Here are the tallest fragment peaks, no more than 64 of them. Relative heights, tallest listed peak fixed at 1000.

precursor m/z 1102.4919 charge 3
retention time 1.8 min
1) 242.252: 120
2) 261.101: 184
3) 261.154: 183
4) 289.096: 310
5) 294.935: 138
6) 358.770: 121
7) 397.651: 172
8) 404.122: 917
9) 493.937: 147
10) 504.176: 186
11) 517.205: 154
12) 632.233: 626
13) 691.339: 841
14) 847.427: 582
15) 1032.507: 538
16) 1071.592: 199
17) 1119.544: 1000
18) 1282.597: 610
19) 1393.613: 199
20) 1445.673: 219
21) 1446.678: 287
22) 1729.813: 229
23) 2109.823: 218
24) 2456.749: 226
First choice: (cam)-AC(cam)DLDYSNGC(cam)HLLGNLYYSGQGVSQNTNK
Est. probability: 0.40
Not ruled out: none
Neutral mass: 3304.454 Da
Fragment assignments: a2 = 261.10; y2 = 261.15; b2 = 289.10; b3 = 404.12; C(cam)DLD internal = 504.18; b4 = 517.21; b5 = 632.23; y6 = 691.34; y8 = 847.43; y10 = 1032.51; y11 = 1119.54; y12 = 1282.60; y13 = 1445.67; y13+i = 1446.68; y16 = 1729.81

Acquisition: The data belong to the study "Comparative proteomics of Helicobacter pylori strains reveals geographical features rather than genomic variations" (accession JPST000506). Sample details: organism: Helicobacter pylori. Proteolytic enzyme: trypsin.